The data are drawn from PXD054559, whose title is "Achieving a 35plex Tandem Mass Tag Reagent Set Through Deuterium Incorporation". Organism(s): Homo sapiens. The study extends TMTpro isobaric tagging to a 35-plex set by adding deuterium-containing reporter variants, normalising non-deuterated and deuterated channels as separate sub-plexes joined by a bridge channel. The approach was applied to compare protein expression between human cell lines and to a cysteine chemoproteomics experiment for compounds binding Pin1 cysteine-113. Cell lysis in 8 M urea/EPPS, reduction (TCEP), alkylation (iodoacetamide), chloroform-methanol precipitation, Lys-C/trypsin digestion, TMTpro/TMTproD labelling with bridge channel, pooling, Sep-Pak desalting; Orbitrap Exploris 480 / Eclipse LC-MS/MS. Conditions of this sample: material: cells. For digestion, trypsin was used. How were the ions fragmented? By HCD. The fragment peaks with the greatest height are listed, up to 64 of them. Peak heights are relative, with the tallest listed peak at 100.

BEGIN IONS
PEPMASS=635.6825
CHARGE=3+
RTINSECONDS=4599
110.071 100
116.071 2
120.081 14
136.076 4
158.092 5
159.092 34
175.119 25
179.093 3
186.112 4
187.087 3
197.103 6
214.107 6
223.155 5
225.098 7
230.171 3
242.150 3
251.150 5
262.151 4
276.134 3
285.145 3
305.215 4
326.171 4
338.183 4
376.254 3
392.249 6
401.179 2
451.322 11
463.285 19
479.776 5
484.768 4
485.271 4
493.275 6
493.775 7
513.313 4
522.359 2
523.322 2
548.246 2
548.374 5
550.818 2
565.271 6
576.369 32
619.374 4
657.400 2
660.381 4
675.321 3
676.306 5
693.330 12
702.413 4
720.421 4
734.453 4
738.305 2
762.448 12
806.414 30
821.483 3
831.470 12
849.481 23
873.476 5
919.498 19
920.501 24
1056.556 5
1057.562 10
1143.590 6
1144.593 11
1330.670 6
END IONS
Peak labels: 175.119 -> y1 +R, 565.271 -> y4 +FQD, 693.330 -> y5 +Q, 806.414 -> y6 +I, 919.498 -> y7 +L, 1056.556 -> y8 +H, 1143.590 -> y9 +S, 392.249 -> b1 +[+304.2071]-S, 463.285 -> b2 +A, 576.369 -> b3 +L, 762.448 -> b4 +W, 849.481 -> b5 +S, 493.775 -> b6++ +H, 158.092 -> y1-NH3, 401.179 -> y3-NH3, 548.246 -> y4-NH3, 675.321 -> y5-H2O, 676.306 -> y5-NH3, 831.470 -> b5-H2O, 484.768 -> b6-H2O++, 548.374 -> a3, 734.453 -> a4, 821.483 -> a5, 197.103 -> int SH-CO, 223.155 -> int HL-CO, 225.098 -> int SH, 242.150 -> int IQ, 251.150 -> int HL, 276.134 -> int QF, 338.183 -> int SHL, 110.071 -> immonium H, 120.081 -> immonium F, 159.092 -> immonium W, 305.215 -> cleaved tag, 485.271 -> b6-H2O++ iso1
Candidate: [+304.2071]-SALWSHLIQFQDR - near certain, 99%
Modifications: a TMTpro tag on the N-terminus
Molecular formula: C81[13C]7H134N22[15N]2O23
Intensity explained: 74%
Cleavages seen: 10 of 12
From protein: DENN domain-containing protein 5B (DENND5B, Q6ZUT9)
Protein's organism: Homo sapiens